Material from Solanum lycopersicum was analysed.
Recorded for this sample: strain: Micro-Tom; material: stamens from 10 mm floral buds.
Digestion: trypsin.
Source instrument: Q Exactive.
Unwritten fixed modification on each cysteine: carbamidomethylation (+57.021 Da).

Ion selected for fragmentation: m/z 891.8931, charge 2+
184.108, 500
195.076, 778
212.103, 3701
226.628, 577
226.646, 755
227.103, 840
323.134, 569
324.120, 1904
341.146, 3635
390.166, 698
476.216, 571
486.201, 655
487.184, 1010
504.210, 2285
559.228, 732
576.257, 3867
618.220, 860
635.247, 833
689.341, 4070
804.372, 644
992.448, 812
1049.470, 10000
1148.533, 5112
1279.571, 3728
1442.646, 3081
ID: NPEYMVGSTDLPGSCR
Posterior probability: 0.99
Formula: C73H115N21O27S2
Calculated monoisotopic mass: 1781.7713 Da
Share of listed intensity explained: 97%
Cleavages seen: 9 of 15
Protein's organism: Solanum lycopersicum
Stretches of unproven order: N1-P2, S8-T9, P12-R16
Annotated peaks:
| m/z | ion |
|---|---|
| 184.108 | a2 |
| 195.076 | b2-NH3 |
| 212.103 | b2 |
| 227.103 | internal PE |
| 323.134 | b3-H2O |
| 324.120 | b3-NH3 |
| 341.146 | b3 |
| 390.166 | internal PEY |
| 476.216 | a4 |
| 486.201 | b4-H2O |
| 487.184 | b4-NH3 |
| 504.210 | b4 |
| 559.228 | y5-NH3 |
| 576.257 | y5 |
| 618.220 | b5-NH3 |
| 635.247 | b5 |
| 689.341 | y6 |
| 804.372 | y7 |
| 992.448 | y9 |
| 1049.470 | y10 |
| 1148.533 | y11 |
| 1279.571 | y12 |
| 1442.646 | y13 |